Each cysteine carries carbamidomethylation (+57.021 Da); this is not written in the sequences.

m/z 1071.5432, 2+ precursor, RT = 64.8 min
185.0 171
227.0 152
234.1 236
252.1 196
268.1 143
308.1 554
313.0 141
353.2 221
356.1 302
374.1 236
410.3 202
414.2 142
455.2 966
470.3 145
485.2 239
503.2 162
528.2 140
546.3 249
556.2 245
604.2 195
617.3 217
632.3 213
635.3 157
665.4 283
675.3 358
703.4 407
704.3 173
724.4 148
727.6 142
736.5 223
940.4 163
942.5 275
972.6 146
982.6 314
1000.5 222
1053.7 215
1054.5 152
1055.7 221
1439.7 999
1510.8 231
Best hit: FPEEEAPSTVLSQNLFTPK[+8.0142]
Match probability: 99%
Modified residues: a heavy SILAC label on K19 | Elemental formula: C91[13C]6H148N20[15N]2O32 | Calculated monoisotopic mass: 2141.0772 Da | Error: -2.5 ppm | Backbone bonds with an ion: 8 of 18 | Stretches of unproven order: F1-E3, P7-V10, S12-F16, P18-K19
Fragment annotation: b2-H2O at 227.0 | y2-H2O at 234.1 | y2 at 252.1 | y3 at 353.2 | b3-H2O at 356.1 | b3 at 374.1 | b4-H2O at 485.2 | b4 at 503.2 | y9^2 at 528.2 | a5 at 604.2 | b5 at 632.3 | a6 at 675.3 | b6 at 703.4 | b6 isotope at 704.3 | y17-H2O^2 at 940.4 | y8 at 942.5 | y9 at 1055.7 | y13 at 1439.7 | y14 at 1510.8

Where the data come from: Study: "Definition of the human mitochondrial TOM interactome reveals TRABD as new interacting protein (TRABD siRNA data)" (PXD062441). The sample originates from Homo sapiens. Conditions of this sample: strain: HEK293 Flp-In T-REx; material: whole cell lysate; medium: SILAC DMEM high glucose with 10% dialyzed FBS; time: 72 h after siRNA transfection; silac mix: TRABD siRNA versus non-targeting siRNA. Cleaved with trypsin. Tandem mass spectra were obtained on Orbitrap Ascend by means of HCD fragmentation. Fragment masses are of low resolution, good to about 0.5 m/z.